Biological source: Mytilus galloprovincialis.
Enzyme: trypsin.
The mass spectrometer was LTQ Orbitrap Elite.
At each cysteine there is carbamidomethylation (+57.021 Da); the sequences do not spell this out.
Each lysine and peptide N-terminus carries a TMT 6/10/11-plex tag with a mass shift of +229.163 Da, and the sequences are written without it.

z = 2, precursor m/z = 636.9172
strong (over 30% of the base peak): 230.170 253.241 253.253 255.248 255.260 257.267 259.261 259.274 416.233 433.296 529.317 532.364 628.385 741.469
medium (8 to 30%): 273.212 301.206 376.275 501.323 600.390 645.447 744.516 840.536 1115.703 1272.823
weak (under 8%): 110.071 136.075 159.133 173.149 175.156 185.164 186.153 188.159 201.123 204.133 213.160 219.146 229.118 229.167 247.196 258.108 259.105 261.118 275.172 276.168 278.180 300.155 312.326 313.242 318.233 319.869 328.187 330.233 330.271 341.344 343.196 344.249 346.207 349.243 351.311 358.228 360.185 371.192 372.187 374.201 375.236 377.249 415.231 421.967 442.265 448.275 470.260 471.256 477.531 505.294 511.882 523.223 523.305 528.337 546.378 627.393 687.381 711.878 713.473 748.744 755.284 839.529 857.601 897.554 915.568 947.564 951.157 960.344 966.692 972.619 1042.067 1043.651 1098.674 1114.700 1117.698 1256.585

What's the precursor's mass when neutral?
1271.820 Da [(m/z − 1.00728) × 2].

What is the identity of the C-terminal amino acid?
Lysine (K).

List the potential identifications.
ADIVIVGK - 99%

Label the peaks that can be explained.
{"230.170": "tag ion", "273.212": "a1+", "301.206": "b1+", "328.187": "DIV internal", "376.275": "y1+", "416.233": "b2+", "433.296": "y2+", "501.323": "a3+", "529.317": "b3+", "532.364": "y3+", "600.390": "a4+", "628.385": "b4+", "645.447": "y4+", "713.473": "a5+", "741.469": "b5+", "744.516": "y5+", "840.536": "b6+", "857.601": "y6+", "897.554": "b7+", "972.619": "y7+", "1272.823": "precursor+"}

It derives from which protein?
Electron transfer flavoprotein subunit beta (MGAL_10B014513, A0A8B6FWX7), residues 210 to 217.

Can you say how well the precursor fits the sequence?
The deviation from the calculated m/z of 636.9182 is -1.6 ppm.

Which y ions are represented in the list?
y1, y2, y3, y4, y5, y6 and y7.

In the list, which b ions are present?
b1, b2, b3, b4, b5, b6 and b7.